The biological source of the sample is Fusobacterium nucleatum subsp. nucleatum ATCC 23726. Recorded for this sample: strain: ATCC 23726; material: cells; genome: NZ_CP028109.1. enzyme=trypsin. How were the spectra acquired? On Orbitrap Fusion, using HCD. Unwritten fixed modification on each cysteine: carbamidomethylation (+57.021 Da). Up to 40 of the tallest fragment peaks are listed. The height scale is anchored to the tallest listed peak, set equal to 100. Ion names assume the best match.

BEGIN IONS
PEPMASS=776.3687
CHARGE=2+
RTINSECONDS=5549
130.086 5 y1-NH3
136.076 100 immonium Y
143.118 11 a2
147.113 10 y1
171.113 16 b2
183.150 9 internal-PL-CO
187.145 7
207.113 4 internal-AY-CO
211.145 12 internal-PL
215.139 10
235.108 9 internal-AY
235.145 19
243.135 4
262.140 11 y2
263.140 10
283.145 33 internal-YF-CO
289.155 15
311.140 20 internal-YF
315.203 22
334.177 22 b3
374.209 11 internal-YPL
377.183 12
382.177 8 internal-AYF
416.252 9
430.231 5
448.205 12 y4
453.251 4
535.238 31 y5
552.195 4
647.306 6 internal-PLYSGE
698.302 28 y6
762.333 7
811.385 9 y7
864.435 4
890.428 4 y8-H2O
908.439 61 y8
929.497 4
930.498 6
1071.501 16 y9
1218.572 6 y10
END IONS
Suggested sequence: VAYFYPLYSGEDK (confidence 90%)
PTMs: none | Precursor error: -4.2 ppm | Bonds covered: 10 of 12 | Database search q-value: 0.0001 | Protein match: Alpha-2-macroglobulin family protein (HMPREF0397_0223, D5RAI8) | Residues: 1564-1576 | Species: Fusobacterium nucleatum | Measured neutral mass: 1550.723 Da | Order not fixed by the main ion series: V1-A2, G10-E11